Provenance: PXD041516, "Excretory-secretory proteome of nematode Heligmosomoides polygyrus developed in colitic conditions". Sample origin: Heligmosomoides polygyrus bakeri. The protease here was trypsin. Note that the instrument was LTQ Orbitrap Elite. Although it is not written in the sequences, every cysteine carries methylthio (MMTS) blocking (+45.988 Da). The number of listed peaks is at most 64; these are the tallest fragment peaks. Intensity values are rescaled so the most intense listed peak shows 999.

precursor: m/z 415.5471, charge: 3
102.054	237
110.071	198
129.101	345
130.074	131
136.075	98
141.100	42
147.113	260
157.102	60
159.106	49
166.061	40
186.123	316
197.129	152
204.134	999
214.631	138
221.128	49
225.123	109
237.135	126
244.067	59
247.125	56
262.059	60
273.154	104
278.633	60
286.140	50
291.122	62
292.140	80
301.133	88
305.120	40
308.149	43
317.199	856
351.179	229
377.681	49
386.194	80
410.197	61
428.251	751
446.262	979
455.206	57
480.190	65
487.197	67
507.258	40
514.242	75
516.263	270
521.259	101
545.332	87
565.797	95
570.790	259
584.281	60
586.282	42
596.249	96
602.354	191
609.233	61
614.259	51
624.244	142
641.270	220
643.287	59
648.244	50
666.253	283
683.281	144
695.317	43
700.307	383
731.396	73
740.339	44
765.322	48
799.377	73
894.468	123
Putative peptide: NVHYEGVELGK
Est. probability: 99%
Mods: none
Chemical formula: C55H85N15O18
Order not shown by the fragments: E8-L9
Annotated peaks: 147.11 y1, 204.13 y2, 446.26 y4, 545.33 y5, 602.35 y6, 731.40 y7, 894.47 y8, 516.26 y9 2+, 565.80 y10 2+, 351.18 b3, 514.24 b4, 643.29 b5, 700.31 b6, 799.38 b7, 521.26 b9 2+, 129.10 y1-H2O, 428.25 y4-H2O, 214.63 y4-H2O 2+, 507.26 y9-H2O 2+, 683.28 b6-NH3, 186.12 a2, 237.14 internal-VH, 286.14 internal-EGV, 301.13 internal-HY, 487.20 internal-HYEG, 102.05 imm E, 110.07 imm H, 136.08 imm Y